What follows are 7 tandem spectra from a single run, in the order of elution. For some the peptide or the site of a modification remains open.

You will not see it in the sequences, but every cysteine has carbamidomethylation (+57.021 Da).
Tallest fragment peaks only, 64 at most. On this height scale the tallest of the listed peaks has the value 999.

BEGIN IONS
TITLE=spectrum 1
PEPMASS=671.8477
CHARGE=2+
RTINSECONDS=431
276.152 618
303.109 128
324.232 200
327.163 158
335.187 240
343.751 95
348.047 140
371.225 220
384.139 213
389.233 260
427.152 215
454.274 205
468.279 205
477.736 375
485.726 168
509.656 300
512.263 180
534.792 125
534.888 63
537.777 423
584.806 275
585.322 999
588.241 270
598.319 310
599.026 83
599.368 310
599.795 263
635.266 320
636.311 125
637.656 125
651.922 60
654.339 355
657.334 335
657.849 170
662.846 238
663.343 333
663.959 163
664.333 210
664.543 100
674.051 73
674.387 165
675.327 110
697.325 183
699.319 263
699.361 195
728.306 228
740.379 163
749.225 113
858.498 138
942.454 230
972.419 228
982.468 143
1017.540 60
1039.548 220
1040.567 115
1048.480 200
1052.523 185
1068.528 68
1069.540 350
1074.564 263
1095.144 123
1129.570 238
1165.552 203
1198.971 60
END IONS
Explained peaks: -
Candidates, best first: no peptide assigned

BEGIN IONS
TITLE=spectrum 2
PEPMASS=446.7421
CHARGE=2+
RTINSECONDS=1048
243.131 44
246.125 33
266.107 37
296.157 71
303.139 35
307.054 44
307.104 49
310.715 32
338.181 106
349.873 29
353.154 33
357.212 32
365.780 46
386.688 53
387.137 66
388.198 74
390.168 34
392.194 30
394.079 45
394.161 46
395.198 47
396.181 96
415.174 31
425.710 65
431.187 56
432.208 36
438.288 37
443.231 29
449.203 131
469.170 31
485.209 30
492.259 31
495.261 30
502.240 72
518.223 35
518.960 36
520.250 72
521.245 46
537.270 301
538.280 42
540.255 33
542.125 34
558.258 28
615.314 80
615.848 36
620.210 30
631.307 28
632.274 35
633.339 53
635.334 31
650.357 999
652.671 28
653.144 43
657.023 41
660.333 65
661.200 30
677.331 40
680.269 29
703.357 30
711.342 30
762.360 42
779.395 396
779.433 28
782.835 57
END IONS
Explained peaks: y_2 (338.18) | y_4 (537.27) | y_5 (650.36) | y_6 (779.40) | b_2 (243.13) | y_3-NH3 (449.20) | y_4-NH3 (520.25) | b_5-NH3 (538.28)
Candidates, best first: {"LELAQYR": 0.65}

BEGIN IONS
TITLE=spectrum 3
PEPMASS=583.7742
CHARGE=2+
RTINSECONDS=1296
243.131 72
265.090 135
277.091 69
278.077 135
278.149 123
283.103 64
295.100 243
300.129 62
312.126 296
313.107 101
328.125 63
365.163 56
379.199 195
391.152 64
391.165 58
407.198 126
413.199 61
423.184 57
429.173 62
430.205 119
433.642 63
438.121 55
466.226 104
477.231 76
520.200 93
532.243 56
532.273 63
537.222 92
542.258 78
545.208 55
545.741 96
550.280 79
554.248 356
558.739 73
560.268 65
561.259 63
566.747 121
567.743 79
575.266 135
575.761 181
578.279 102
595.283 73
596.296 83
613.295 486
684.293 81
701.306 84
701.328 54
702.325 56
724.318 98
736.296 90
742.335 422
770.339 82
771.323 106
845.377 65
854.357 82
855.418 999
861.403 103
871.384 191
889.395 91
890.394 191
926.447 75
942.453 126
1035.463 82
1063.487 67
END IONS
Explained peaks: -
Candidates, best first: no peptide assigned

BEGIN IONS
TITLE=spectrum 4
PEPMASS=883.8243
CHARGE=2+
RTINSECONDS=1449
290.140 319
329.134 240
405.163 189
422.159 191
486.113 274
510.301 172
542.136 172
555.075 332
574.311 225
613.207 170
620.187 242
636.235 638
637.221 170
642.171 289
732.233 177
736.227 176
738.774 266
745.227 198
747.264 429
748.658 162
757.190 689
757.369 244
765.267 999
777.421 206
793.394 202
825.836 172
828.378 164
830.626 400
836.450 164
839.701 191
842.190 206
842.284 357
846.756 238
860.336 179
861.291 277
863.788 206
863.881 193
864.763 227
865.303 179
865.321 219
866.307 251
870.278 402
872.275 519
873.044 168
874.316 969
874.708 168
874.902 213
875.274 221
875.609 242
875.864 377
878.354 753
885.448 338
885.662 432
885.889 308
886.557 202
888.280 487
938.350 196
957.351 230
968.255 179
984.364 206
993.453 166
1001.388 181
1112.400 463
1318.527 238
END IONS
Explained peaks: -
Candidates, best first: unassigned

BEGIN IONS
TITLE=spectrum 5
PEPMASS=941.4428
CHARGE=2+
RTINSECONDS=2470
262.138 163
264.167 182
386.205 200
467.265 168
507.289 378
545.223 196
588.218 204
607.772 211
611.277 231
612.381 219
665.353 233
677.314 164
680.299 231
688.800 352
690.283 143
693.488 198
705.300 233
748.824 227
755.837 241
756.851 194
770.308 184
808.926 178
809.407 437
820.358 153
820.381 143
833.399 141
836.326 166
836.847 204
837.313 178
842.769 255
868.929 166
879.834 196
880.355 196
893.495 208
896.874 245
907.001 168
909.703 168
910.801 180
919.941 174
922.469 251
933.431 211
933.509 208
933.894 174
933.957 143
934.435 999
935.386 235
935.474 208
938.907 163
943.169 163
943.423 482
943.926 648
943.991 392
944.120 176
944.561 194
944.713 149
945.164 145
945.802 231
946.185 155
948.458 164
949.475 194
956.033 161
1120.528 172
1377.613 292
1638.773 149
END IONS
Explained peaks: y_2 (262.14) | y_6 (705.30) | y_7 (833.40) | y_8 (934.44) | b_8 (948.46)
Candidates, best first: {"LQTCFINATKGEEQDK": 0.45}

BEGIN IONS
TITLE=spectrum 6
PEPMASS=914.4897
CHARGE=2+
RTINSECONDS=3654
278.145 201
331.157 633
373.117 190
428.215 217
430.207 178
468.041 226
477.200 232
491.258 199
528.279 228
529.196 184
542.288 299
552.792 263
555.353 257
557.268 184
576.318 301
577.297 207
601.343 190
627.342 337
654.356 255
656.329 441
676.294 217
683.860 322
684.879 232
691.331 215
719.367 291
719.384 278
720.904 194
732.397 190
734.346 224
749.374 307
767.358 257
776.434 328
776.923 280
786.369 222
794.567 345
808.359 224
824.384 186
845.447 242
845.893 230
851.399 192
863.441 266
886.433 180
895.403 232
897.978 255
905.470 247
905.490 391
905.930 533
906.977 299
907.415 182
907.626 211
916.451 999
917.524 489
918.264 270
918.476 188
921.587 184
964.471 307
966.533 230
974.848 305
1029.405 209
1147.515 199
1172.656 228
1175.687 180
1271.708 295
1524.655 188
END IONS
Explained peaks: y_5 (576.32) | y_7 (776.43) | y_8 (863.44) | y_11 (1172.66) | b_5 (542.29) | b_6 (656.33) | b_13++ (683.86) | b_14++ (719.38) | y_8-H2O (845.45) | precursor-H2O++ (905.49)
Candidates, best first: {"KGDIQNPVLSSINAIMK": 0.60}

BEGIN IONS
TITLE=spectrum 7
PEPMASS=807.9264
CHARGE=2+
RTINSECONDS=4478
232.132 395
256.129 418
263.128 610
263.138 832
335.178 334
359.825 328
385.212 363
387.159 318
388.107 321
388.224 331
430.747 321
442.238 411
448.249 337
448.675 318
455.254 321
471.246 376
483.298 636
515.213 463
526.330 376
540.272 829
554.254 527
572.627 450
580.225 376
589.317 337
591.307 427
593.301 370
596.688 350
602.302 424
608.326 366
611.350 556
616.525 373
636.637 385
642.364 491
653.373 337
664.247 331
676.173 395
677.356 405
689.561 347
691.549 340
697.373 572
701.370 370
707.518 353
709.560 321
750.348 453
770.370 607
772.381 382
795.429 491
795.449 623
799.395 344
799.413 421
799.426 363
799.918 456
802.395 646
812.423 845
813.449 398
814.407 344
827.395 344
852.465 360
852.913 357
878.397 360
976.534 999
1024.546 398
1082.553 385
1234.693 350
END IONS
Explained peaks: -
Candidates, best first: none found

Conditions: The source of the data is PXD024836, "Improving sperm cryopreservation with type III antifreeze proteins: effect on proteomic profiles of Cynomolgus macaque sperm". Peptides were generated by digestion with trypsin. Instrument: timsTOF Pro.